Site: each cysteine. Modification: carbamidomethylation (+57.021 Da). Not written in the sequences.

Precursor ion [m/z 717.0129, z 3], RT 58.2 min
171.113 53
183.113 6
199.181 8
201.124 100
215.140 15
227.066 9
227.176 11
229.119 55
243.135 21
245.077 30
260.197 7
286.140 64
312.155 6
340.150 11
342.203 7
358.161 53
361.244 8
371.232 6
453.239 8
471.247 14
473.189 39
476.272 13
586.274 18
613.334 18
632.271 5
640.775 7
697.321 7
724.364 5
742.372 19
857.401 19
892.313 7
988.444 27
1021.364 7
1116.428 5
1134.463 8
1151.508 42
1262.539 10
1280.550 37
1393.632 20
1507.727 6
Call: GIDIEDLLEYMDEHDTIK [0.99]
Modifications: none; Chemical formula: C93H145N21O35S; Monoisotopic mass: 2147.9933 Da; Precursor error: +11.0 ppm; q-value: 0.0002; Protein match: Glutamate dehydrogenase (L7WUX4); Location: 323-340; Measured neutral mass: 2148.017 Da
Peaks accounted for: [(201.124, "internal ID-CO"), (286.140, "b3"), (229.119, "internal ID"), (171.113, "b2"), (358.161, "internal DIE"), (1151.508, "y9"), (473.189, "internal DIED"), (1280.550, "y10"), (245.077, "internal ED"), (988.444, "y8"), (243.135, "internal IE"), (1393.632, "y11"), (857.401, "y7"), (742.372, "y6"), (613.334, "y5"), (215.140, "internal TI"), (471.247, "internal IDIE"), (476.272, "y4"), (227.176, "internal LL"), (340.150, "internal DIE-H2O"), (1262.539, "y10-H2O"), (227.066, "internal ED-H2O"), (199.181, "internal LL-CO"), (361.244, "y3"), (697.321, "y11^2"), (260.197, "y2"), (342.203, "internal IDI"), (640.775, "y10^2"), (632.271, "y10-NH3^2"), (724.364, "y6-H2O")]

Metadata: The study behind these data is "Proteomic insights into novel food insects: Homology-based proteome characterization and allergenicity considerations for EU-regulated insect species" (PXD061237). Sample conditions: material: dried whole insect powder. The digest was prepared with trypsin. Data acquired on Q Exactive HF.